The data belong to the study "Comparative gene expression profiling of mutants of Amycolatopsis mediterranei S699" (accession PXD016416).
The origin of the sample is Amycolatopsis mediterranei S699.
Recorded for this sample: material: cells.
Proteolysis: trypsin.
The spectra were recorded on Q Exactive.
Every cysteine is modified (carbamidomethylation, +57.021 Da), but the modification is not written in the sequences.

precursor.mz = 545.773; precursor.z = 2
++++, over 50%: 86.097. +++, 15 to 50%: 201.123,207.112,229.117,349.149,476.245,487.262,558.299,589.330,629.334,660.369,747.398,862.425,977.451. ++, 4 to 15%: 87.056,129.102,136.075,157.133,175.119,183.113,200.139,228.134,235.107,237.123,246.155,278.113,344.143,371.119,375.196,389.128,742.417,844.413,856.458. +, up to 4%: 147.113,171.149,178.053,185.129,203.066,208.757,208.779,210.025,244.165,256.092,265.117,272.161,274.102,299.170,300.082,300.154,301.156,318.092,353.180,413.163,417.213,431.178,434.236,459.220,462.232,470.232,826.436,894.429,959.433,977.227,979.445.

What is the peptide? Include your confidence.
IDDSALTEAR
Certainty: confident, 99%

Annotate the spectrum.
m/z 175.119: y1
m/z 246.155: y2
m/z 375.196: y3
m/z 476.245: y4
m/z 589.330: y5
m/z 660.369: y6
m/z 747.398: y7
m/z 862.425: y8
m/z 977.451: y9
m/z 229.117: b2
m/z 344.143: b3
m/z 431.178: b4
m/z 459.220: y4-NH3
m/z 844.413: y8-H2O
m/z 959.433: y9-H2O
m/z 413.163: b4-H2O
m/z 201.123: a2
m/z 157.133: int AL-CO
m/z 185.129: int AL
m/z 203.066: int DS
m/z 256.092: int DSA-H2O
m/z 272.161: int SAL
m/z 274.102: int DSA
m/z 300.082: int DDS-H2O
m/z 318.092: int DDS
m/z 389.128: int DDSA
m/z 86.097: imm(L/I)
Probably mixed in: AYNLAAPASGR/2 at m/z 545.79, with b2 235.107, b3 349.149, b4 462.232, y5 487.262, y6 558.299, y7 629.334, y8 742.417, y9 856.458